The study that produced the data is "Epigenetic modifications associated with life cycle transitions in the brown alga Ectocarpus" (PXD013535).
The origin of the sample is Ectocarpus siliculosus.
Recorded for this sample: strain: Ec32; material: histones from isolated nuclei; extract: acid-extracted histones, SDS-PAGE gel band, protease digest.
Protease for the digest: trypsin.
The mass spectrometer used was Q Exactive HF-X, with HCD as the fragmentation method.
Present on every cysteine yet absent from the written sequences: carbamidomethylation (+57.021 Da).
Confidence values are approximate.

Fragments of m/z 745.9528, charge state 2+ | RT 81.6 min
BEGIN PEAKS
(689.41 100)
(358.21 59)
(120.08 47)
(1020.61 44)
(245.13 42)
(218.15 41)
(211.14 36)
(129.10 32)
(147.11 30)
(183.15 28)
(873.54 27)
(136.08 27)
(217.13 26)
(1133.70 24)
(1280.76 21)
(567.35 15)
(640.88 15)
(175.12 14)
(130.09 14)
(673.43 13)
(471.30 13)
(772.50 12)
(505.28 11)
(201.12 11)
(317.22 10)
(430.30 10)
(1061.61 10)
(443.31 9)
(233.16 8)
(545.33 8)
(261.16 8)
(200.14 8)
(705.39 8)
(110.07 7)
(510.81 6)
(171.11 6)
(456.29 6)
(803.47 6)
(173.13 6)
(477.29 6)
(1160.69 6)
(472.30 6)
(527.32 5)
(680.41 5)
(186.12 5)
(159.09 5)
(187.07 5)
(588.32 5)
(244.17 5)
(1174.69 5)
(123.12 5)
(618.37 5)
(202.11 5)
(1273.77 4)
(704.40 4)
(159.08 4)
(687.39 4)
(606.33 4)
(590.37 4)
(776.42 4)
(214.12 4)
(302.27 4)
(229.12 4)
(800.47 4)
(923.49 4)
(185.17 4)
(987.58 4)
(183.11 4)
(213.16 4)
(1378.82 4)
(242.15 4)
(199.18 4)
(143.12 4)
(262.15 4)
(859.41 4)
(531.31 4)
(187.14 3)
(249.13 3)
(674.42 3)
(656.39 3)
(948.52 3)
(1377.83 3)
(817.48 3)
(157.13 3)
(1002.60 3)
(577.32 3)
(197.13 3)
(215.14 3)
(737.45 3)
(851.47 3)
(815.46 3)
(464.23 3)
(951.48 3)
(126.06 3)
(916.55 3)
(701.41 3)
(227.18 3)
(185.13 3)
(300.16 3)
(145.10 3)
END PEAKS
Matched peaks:
120.08 → imm(F)
129.10 → y1-H2O
130.09 → y1-NH3
143.12 → internal-VA-CO
147.11 → y1
171.11 → internal-VA
183.15 → a2
185.17 → internal-LV-CO
200.14 → y2-H2O
201.12 → y2-NH3
211.14 → b2
213.16 → internal-LV
217.13 → internal-PF-CO
218.15 → y2
229.12 → internal-DL
233.16 → internal-FL-CO
245.13 → internal-PF
249.13 → internal-FT
261.16 → internal-FL
317.22 → y3
358.21 → b3
430.30 → y4
443.31 → a4
456.29 → internal-VKDL
471.30 → b4
505.28 → internal-PFLF
510.81 → y9²⁺
527.32 → y5-H2O
531.31 → b9²⁺
545.33 → y5
567.35 → y10²⁺
590.37 → a5
606.33 → internal-PFLFT
618.37 → b5
640.88 → y11²⁺
673.43 → y6
680.41 → y12-H2O²⁺
689.41 → y12²⁺
701.41 → b6-H2O
737.45 → p-NH3²⁺
772.50 → y7
800.47 → b7-H2O
873.54 → y8
1002.60 → y9-H2O
1020.61 → y9
1061.61 → b9
1133.70 → y10
1174.69 → b10
1273.77 → b11
1280.76 → y11
1377.83 → y12
1378.82 → y12 iso1
ID: IPFLFTVKDLVAK [0.99]
Mods: none
Precursor error: +0.1 ppm
Explained intensity: 78%
Backbone bonds with an ion: 12 of 12
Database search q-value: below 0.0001
Source protein: Manganese stabilising protein (PsbO, D8LG03)